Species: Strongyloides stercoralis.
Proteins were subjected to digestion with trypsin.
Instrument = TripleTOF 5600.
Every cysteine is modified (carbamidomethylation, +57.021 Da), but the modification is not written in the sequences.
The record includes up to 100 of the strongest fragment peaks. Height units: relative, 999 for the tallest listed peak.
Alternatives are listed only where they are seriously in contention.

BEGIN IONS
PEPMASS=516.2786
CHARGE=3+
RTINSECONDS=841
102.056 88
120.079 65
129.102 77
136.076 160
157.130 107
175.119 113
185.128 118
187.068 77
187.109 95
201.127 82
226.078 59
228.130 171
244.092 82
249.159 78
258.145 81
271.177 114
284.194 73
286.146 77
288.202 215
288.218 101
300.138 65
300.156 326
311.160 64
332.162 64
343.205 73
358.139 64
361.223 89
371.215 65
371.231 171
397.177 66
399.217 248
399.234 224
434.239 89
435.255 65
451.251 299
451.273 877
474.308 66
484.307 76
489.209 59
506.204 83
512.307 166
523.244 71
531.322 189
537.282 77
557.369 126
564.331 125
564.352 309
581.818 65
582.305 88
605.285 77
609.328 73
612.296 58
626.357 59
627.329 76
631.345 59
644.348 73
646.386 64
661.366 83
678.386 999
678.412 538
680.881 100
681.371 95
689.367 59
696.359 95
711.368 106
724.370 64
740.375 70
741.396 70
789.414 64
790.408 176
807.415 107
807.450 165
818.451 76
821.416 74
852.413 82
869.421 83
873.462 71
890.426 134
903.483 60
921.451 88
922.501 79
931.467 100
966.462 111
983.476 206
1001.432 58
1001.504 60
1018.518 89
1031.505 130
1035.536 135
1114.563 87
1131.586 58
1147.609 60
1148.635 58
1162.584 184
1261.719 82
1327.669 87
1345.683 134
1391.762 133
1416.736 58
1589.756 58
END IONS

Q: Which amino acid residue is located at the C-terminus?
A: The residue is arginine (R).

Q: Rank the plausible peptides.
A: LADVLNNENIYLR [99%]

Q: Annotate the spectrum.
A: 678.386 [y5+] | 451.273 [y3+] | 300.156 [b3+] | 564.352 [y4+] | 399.217 [b4+] | 288.202 [y2+] | 983.476 [b9+] | 790.408 [y6-NH3+] | 371.231 [a4+] | 512.307 [b5+] | 807.450 [y6+] | 136.076 [imm Y] | 1035.536 [y8+] | 1345.683 [y11-NH3+] | 185.128 [b2+] | 271.177 [y2-NH3+] | 175.119 [y1+] | 966.462 [b9-NH3+] | 434.239 [y3-NH3+] | 102.056 [imm E] | 869.421 [b8+] | 661.366 [y5-NH3+] | 244.092 [NE internal] | 852.413 [b8-NH3+] | 609.328 [b6-NH3+] | 358.139 [NNE internal] | 789.414 [y6-H2O+] | 903.483 [y7-H2O+] | 626.357 [b6+] | 1131.586 [y9-NH3+] | 1416.736 [y12-NH3+]

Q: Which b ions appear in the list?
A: b2, b3, b4, b5, b6, b8 and b9.

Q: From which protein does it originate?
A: Major antigen (A0A0K0ES28), residues 1254 to 1266.

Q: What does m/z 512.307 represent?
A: The peak at m/z 512.307 comes from b5+, that is, the first 5 residues (LADVL), charge 1+.